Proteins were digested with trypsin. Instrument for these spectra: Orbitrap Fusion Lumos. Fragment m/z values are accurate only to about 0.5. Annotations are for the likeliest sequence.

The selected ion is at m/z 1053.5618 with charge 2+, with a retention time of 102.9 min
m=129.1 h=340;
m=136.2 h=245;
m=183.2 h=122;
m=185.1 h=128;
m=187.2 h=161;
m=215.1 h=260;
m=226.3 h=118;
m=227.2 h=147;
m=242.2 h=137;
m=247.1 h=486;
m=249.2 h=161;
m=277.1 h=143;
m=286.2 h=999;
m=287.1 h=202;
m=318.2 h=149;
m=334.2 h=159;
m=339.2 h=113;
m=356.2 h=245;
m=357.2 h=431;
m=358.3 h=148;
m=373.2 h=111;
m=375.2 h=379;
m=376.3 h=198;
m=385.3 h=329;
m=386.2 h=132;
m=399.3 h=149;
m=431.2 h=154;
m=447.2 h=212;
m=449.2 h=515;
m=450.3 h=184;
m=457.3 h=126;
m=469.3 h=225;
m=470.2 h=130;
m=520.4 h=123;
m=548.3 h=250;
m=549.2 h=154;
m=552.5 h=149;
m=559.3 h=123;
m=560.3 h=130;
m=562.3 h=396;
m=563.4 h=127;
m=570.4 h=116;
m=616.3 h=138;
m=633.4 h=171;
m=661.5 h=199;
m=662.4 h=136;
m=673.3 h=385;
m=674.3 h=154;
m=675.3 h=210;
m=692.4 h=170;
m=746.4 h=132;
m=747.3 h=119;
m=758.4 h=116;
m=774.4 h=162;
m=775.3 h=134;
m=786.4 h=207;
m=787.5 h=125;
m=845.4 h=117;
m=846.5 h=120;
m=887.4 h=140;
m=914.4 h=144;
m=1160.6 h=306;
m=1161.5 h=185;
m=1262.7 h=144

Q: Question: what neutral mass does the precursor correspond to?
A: Subtract 1.00728 from the m/z and multiply the result by 2: 2105.109 Da.

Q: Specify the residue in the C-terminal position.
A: Methionine (M)

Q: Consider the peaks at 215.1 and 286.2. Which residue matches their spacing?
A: Subtraction gives 71.1, which matches the residue mass of alanine (A) (71.0).

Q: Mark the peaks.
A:
- 247.1: y2
- 375.2: y3
- 692.4: y6
- 1160.6: y10
- 215.1: b2
- 286.2: b3
- 385.3: b4
- 548.3: b5
- 661.5: b6
- 774.4: b7
- 845.4: b8
- 675.3: y6-17
- 187.2: a2
- 520.4: a5
- 633.4: a6
- 746.4: a7
- 357.2: y3-18 or a4
- 136.2: immonium Y
- 1161.5: y10 M+1

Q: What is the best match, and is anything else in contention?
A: VDAVYILATPEEIGFIKPM 0.99

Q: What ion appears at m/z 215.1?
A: The ion at m/z 215.1 is b2, corresponding to the first 2 residues (VD), charge 1+.

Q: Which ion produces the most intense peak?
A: The ion b3 accounts for m/z 286.2: the first 3 residues (VDA), charge 1+.

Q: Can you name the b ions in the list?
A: b2, b3, b4, b5, b6, b7 and b8.

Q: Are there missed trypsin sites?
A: No.